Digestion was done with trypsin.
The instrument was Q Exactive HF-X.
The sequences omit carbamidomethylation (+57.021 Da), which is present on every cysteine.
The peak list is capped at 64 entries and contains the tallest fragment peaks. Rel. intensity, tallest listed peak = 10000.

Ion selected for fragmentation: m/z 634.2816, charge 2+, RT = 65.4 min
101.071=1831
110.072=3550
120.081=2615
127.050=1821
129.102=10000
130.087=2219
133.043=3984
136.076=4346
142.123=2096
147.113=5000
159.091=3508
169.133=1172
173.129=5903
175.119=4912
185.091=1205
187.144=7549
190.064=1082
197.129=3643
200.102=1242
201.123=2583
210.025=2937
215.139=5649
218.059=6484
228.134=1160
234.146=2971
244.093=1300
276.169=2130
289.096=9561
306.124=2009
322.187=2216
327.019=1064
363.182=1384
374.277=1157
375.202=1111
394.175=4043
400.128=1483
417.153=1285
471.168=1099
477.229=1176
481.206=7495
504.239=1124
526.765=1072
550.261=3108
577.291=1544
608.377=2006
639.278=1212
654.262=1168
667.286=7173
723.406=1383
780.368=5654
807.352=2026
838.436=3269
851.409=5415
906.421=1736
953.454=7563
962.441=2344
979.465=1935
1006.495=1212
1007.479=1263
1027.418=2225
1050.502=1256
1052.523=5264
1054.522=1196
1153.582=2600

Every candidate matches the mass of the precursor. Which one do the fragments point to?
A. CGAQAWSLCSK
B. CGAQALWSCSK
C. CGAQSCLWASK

B
Tally of matched b and y ions: 10 for A, 12 for B and 8 for C.

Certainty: almost certain
Ions assigned: 101.071 imm(Q); 129.102 y1-H2O; 130.087 y1-NH3; 133.043 a1; 147.113 y1; 159.091 imm(W); 190.064 a2; 218.059 b2; 234.146 y2; 289.096 b3; 394.175 y3; 400.128 b4-NH3; 417.153 b4; 471.168 b5-NH3; 481.206 y4; 667.286 y5; 780.368 y6; 851.409 y7; 962.441 y8-NH3; 979.465 y8; 1050.502 y9
Another precursor seems to contribute: ITVDDDSFKVK, 2+, precursor 633.83. Ions: 215.139 b2; 374.277 y3; 608.377 y5; 723.406 y6; 953.454 y8; 1052.523 y9